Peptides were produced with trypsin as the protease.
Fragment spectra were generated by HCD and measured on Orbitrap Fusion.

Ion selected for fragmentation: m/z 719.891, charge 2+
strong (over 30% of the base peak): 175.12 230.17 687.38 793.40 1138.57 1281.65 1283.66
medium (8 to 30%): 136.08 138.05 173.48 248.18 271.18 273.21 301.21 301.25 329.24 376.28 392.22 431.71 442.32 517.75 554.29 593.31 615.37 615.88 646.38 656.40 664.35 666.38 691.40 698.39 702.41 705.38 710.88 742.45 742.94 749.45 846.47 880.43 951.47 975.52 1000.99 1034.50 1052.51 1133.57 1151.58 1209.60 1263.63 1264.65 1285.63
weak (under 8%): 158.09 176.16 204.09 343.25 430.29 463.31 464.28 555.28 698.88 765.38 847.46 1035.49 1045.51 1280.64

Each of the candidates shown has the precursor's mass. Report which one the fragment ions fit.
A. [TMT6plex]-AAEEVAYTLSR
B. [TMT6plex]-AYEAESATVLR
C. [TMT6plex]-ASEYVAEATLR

B.

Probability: 99%
Fragment annotation: y1 +R = 175.12 | y6 = 646.38 | y8 +AE = 846.47 | y9 +E = 975.52 | y10 +Y = 1138.57 | b1 +[TMT6plex]-A = 301.21 | b2 +Y = 464.28 | b3 +E = 593.31 | b4 +A = 664.35 | b5 +E = 793.40 | b6 +S = 880.43 | b7 +A = 951.47 | b8 +T = 1052.51 | b9 +V = 1151.58 | b10 +L = 1264.65 | y1-NH3 = 158.09 | y2-NH3 = 271.18 | b8-H2O = 1034.50 | b9-H2O = 1133.57 | a1 = 273.21 | parent-H2O++ = 710.88 | immonium Y = 136.08 | intact tag = 230.17